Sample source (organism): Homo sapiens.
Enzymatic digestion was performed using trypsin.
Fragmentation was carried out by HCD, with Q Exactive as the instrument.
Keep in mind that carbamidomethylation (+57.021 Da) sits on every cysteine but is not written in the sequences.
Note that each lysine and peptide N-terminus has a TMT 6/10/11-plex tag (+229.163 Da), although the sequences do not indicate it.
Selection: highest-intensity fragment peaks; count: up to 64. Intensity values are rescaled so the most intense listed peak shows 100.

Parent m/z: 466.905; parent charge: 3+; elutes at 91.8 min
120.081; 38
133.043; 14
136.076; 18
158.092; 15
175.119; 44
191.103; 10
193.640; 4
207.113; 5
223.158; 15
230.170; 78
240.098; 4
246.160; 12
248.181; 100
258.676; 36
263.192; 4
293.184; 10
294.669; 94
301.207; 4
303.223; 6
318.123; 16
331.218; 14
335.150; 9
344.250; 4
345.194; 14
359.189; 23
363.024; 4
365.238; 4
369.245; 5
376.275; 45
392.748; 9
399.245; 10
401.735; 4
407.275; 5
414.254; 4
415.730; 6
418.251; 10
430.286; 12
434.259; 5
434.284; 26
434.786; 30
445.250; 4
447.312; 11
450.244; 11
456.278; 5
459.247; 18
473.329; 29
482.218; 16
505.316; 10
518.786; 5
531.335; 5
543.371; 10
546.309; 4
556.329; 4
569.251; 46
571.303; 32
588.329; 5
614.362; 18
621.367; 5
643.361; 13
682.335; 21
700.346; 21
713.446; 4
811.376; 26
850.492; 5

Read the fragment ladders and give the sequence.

Precursor at m/z 466.905 and 3+, hence neutral mass 1397.693 Da.

y ladder as read from the C-terminus, with water plus a proton (19.018) as the base:
y1 175.119: +156.101 = R
y2 335.150: +160.031 = C(+57.02)
y3 482.218: +147.068 = F
y4 569.251: +87.033 = S
y5 682.335: +113.084 = L/I
y6 811.376: +129.041 = E
From the last y ion to the whole peptide (MH+): 587.32 = a gap that this step does not resolve

Sequence with mass gaps: (587.32 Da)ELSFCR. Leu and Ile weigh the same, so both are written L.

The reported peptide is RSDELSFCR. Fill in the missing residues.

(+229.16)-RSD weighs 587.323, for the gap of 587.32.
Total: 1397.692 Da calculated, 1397.693 Da from the precursor.

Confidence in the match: near certain, 99%
Identified fragments: 294.669 is b(3)(2+) | 230.170 is tag ion | 569.251 is y(4) | 175.119 is y(1) | 120.081 is imm(F) | 571.303 is b(3)-17 | 811.376 is y(6) | 359.189 is b(4)(2+) | 682.335 is y(5) | 700.346 is b(4)-17 | 459.247 is b(6)(2+) | 482.218 is y(3) | 318.123 is y(2)-17 | 158.092 is y(1)-17 | 133.043 is imm(C(cam)) | 450.244 is b(6)-18(2+) | 335.150 is y(2) | 415.730 is b(5)(2+) | 588.329 is b(3) | 456.278 is b(2)-17 | 193.640 is b(1)(2+)